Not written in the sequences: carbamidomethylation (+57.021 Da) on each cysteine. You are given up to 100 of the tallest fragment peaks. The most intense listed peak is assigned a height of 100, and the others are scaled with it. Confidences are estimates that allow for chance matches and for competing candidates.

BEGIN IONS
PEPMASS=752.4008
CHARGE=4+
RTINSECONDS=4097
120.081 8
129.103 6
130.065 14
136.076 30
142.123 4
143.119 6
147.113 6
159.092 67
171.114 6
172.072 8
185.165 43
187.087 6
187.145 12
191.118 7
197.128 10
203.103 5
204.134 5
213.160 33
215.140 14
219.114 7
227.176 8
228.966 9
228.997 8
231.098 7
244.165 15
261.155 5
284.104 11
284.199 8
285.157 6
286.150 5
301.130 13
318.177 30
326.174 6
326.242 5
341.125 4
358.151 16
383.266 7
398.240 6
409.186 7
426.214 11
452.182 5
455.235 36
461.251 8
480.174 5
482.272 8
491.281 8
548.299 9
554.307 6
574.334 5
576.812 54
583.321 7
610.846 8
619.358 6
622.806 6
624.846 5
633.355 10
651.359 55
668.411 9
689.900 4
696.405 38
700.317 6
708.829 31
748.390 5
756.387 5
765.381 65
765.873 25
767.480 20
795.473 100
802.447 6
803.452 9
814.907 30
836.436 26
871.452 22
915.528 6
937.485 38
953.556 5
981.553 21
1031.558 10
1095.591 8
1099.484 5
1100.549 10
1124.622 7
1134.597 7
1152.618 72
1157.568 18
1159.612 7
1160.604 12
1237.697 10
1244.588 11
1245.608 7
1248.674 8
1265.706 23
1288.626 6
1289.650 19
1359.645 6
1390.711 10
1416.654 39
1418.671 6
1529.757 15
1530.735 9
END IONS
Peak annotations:
129.10,y1-H2O
136.08,immonium Y
143.12,int GI-CO
147.11,y1
159.09,immonium W
171.11,int GI
172.07,int NG
185.17,int LV-CO
197.13,int PV
204.13,y2
213.16,int LV
227.18,int II
261.16,y3
284.20,int GII
285.16,int NGI
301.13,int WN
318.18,y4
326.17,int PLD
326.24,int IIV
358.15,int WNG
383.27,int GIIV
398.24,b7^2
455.24,y5
482.27,b4
491.28,b8^2
548.30,b9^2
554.31,y6
576.81,b10^2
583.32,b5
622.81,y13^2
624.85,b11-NH3^2
633.36,b11^2
651.36,y7
668.41,a6
689.90,b12^2
696.41,b6
700.32,y15-NH3^2
708.83,y15^2
767.48,a7
795.47,b7
814.91,y17^2
836.44,y9
871.45,y18^2
937.49,y10
953.56,a8
981.55,b8
1095.59,b9
1100.55,y11
1124.62,a10
1134.60,b10-H2O
1152.62,b10
1157.57,y12
1248.67,b11-NH3
1265.71,b11
1416.65,y15
Best candidate: RPLDTLVWNGIIVIGDSGYTANPVHGGGK (0.99)
Mods: none
Formula: C135H212N38O40
Calculated monoisotopic mass: 3005.5723 Da
Mass error: +0.6 ppm
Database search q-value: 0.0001
Order taken from the database: R1-D4, V13-I14, G15-D16, A21-N22
Probable co-eluting peptide: ITEEDLEVIAGWK, charge 2, m/z 751.89; its peaks: b2 215.14, y4 461.25, y5 574.33, y7 802.45, y8 915.53

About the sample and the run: Sample details: organism: Metallosphaera javensis; material: whole cells; treatment: none (host monoculture). Peptides were generated by digestion with trypsin. Instrument used: Orbitrap Exploris 480. Fragmentation used: HCD.